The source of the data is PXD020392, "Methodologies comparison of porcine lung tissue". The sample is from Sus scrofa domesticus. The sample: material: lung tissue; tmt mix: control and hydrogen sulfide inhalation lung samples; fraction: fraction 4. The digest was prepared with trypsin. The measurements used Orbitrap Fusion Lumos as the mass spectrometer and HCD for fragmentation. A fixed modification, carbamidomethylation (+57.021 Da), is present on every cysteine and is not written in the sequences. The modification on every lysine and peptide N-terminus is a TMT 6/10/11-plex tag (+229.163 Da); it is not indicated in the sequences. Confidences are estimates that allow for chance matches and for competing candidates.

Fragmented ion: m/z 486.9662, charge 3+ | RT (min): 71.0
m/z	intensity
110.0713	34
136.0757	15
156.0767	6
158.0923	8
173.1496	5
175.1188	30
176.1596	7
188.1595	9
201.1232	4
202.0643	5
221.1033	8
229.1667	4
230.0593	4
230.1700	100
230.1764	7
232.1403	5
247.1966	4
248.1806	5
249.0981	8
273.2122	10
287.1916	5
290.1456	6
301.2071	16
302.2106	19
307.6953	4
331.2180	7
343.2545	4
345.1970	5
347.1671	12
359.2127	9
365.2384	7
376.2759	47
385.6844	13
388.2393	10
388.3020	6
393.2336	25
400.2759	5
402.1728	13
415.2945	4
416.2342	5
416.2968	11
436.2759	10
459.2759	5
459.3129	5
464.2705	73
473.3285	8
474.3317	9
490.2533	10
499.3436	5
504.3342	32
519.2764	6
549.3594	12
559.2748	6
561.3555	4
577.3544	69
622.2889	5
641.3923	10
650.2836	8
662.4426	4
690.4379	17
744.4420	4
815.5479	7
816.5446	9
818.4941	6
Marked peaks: 230.17 intact tag, 464.27 b2+, 577.35 b3+, 376.28 y1+, 110.07 Imm-H, 504.33 y2+, 393.23 b1+, 690.44 b4+, 136.08 Imm-Y, 549.36 a3+, 641.39 y3+, 436.28 a2+, 365.24 a1+, 818.49 b5+, 662.44 a4+
Ranked matches:
1. YALIQHQK (confidence 99%)
PTMs: only the fixed ones
Error: +0.5 ppm
Bonds covered: 7 of 7
Order not shown by the fragments: none